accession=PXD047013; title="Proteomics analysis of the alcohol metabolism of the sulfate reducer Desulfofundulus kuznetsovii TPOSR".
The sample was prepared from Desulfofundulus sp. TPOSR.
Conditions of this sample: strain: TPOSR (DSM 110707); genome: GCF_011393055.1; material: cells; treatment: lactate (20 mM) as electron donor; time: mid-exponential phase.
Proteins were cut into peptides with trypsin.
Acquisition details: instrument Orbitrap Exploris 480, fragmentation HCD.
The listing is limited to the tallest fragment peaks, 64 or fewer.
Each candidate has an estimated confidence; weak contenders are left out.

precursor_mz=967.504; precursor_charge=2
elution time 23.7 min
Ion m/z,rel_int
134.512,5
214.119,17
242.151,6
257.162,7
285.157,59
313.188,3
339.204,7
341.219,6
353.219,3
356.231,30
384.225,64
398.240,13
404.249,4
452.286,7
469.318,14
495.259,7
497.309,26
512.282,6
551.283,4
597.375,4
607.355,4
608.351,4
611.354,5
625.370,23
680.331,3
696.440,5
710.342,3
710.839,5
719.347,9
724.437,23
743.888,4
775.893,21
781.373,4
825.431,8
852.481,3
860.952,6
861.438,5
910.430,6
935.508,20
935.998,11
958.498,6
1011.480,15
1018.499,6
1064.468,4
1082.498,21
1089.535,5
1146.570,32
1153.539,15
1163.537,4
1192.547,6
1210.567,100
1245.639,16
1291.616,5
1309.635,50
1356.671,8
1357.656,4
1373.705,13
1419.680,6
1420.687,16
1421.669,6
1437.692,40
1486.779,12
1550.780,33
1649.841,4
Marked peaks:
mz,ion
404.249,y3
551.283,y4
680.331,y5
781.373,y6
910.430,y7
1011.480,y8
1082.498,y9
1153.539,y10
1210.567,y11
1309.635,y12
1437.692,y13
719.347,y13++
1550.780,y14
775.893,y14++
1649.841,y15
825.431,y15++
860.952,y16++
214.119,b3
285.157,b4
384.225,b5
497.309,b6
625.370,b7
724.437,b8
852.481,b10
1146.570,y11-CH4SO
1192.547,y11-H2O
1245.639,y12-CH4SO
1291.616,y12-H2O
1419.680,y13-H2O
1420.687,y13-NH3
710.342,y13-H2O++
710.839,y13-NH3++
1486.779,y14-CH4SO
743.888,y14-CH4SO++
607.355,b7-H2O
608.351,b7-NH3
257.162,a4
356.231,a5
469.318,a6
597.375,a7
696.440,a8
935.508,precursor-CH4SO++
958.498,precursor-H2O++
242.151,internal IQ
341.219,internal VIQ
398.240,internal IQVG
Peptide: GGVAVIQVGAATETEM(+15.99)KEK (confident, 99%)
Modified residues: oxidation on M16
Share of listed intensity explained: 88%
Cleavages seen: 14 of 18
Precursor neutral mass: 1932.993 Da
Peptide ends: one end was not made by the enzyme
Order taken from the database: G1-V3, K17-K19